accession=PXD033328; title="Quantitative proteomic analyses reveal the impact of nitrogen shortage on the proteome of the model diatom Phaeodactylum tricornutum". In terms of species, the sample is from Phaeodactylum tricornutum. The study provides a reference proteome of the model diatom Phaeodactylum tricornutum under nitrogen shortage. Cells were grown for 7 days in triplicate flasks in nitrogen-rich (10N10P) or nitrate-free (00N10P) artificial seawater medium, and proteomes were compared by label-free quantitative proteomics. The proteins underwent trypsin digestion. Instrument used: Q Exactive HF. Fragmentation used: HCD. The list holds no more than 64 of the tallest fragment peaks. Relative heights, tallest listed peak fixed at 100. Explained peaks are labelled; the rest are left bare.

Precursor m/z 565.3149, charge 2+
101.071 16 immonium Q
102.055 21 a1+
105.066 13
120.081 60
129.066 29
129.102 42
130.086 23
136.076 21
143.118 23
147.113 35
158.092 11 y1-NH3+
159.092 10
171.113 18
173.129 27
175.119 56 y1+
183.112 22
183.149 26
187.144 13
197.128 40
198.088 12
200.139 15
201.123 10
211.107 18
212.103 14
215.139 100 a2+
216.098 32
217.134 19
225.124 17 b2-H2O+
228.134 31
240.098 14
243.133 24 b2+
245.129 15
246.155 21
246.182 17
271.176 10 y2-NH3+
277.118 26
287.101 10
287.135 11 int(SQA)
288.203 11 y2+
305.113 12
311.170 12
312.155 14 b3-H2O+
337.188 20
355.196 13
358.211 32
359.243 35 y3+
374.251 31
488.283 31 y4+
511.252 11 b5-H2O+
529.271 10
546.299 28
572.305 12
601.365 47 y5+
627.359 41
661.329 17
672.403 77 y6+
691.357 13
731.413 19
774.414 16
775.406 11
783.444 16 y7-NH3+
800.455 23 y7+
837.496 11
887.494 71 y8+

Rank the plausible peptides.
ELSQALEALR
Confidence in the match: almost certain